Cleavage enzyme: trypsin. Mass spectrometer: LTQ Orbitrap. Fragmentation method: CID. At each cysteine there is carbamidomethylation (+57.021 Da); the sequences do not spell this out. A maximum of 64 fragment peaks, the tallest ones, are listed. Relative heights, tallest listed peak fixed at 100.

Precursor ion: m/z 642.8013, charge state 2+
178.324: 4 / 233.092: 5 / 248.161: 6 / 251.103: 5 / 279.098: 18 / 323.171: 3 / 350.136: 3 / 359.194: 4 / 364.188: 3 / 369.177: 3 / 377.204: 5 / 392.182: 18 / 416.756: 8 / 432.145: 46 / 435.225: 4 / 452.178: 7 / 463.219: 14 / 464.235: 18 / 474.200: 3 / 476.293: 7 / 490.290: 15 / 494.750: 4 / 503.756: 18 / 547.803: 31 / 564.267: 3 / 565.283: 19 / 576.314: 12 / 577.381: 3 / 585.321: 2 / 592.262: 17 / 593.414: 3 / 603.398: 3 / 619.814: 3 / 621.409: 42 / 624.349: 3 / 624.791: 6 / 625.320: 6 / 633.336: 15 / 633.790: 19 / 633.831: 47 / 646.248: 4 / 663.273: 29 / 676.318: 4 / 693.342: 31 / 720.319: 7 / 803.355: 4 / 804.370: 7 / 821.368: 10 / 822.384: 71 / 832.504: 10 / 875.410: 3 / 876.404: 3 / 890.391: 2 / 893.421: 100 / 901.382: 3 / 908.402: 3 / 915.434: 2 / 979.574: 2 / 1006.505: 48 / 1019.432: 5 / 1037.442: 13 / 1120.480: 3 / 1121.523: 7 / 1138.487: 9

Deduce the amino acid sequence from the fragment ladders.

Given a precursor m/z of 642.8013 and a charge of 2+, the neutral mass equals 1283.588 Da.

Beginning at water plus a proton (19.018), read the y ions from the C-terminus:
y2 248.161: +229.143 = a mass that would fit K + T
y3 377.204: +129.043 = E
y4 464.235: +87.031 = S
y5 565.283: +101.048 = T
y6 693.342: +128.059 = Q
y7 822.384: +129.042 = E
y8 893.421: +71.037 = A
y9 1006.505: +113.084 = L/I
y10 1121.523: +115.018 = D
Gap between the last y ion and the whole peptide (MH+): 163.07 = Y

From a start of one proton (1.007), the b ions read from the N-terminal end:
b2 279.098: +278.091 = a mass that would fit D + Y, or F + M, or M + M(+15.99)
b3 392.182: +113.084 = L/I
b4 463.219: +71.037 = A
b5 592.262: +129.043 = E
b6 720.319: +128.057 = Q
b7 821.368: +101.049 = T
b8 908.402: +87.034 = S
b9 1037.442: +129.040 = E
b10 1138.487: +101.045 = T
Step from the final b ion to the whole peptide (MH+ - H2O): 128.10 = K

The peptide that matches is YDIAEQTSETK, with a calculated mass of 1283.588 Da. Telling L from I takes more than these masses.

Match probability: 99%
Fragment annotation: 248.161 is y2 | 251.103 is a2 | 279.098 is b2 | 359.194 is y3-H2O | 364.188 is a3 | 377.204 is y3 | 392.182 is b3 | 435.225 is a4 | 463.219 is b4 | 464.235 is y4 | 494.750 is y9-H2O++ | 503.756 is y9++ | 564.267 is a5 | 565.283 is y5 | 592.262 is b5 | 633.790 is precursor-H2O++ | 676.318 is y6-NH3 | 693.342 is y6 | 720.319 is b6 | 803.355 is b7-H2O | 804.370 is y7-H2O | 821.368 is b7 | 822.384 is y7 | 875.410 is y8-H2O | 890.391 is b8-H2O | 893.421 is y8 | 908.402 is b8 | 1006.505 is y9 | 1019.432 is b9-H2O | 1037.442 is b9 | 1120.480 is b10-H2O | 1121.523 is y10 | 1138.487 is b10